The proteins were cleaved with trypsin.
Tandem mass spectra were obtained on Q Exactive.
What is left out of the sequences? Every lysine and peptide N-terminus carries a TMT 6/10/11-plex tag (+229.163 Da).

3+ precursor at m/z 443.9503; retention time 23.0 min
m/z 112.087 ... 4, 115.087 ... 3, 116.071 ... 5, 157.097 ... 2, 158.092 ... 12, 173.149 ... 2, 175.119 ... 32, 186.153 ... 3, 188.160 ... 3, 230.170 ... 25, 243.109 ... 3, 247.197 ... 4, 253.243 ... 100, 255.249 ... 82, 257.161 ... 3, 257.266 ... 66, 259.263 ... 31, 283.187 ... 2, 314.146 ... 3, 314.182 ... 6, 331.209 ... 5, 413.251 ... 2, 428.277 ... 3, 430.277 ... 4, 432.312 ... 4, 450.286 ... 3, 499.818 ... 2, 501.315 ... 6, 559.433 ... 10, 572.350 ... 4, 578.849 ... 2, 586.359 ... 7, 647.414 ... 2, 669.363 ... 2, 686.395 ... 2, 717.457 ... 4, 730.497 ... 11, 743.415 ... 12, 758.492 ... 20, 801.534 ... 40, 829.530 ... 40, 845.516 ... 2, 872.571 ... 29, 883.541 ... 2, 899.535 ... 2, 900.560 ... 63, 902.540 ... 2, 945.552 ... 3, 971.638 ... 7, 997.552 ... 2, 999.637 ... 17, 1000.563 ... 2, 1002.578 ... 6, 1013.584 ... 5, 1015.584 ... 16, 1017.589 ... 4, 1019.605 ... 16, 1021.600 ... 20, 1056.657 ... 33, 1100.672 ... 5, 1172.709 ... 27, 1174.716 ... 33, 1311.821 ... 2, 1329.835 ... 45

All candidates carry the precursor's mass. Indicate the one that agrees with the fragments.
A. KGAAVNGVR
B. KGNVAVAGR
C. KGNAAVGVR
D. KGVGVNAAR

It's C: KGNAAVGVR. The b and y ions that match come to 6 for A, 5 for B, 12 for C and 3 for D.

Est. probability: 0.99
What each peak is: 112.087 is imm. R-NH3 | 158.092 is y1-NH3 | 175.119 is y1 | 230.170 is whole tag | 243.109 is int GNA | 257.161 is y2-NH3 | 314.146 is int GNAA | 314.182 is y3-NH3 | 331.209 is y3 | 413.251 is y4-NH3 | 430.277 is y4 | 501.315 is y5 | 559.433 is a1 | 572.350 is y6 | 669.363 is y7-NH3 | 686.395 is y7 | 730.497 is a3 | 743.415 is y8 | 758.492 is b3 | 801.534 is a4 | 829.530 is b4 | 872.571 is a5 | 883.541 is b5-NH3 | 900.560 is b5 | 971.638 is a6 | 999.637 is b6 | 1056.657 is b7 | 1329.835 is p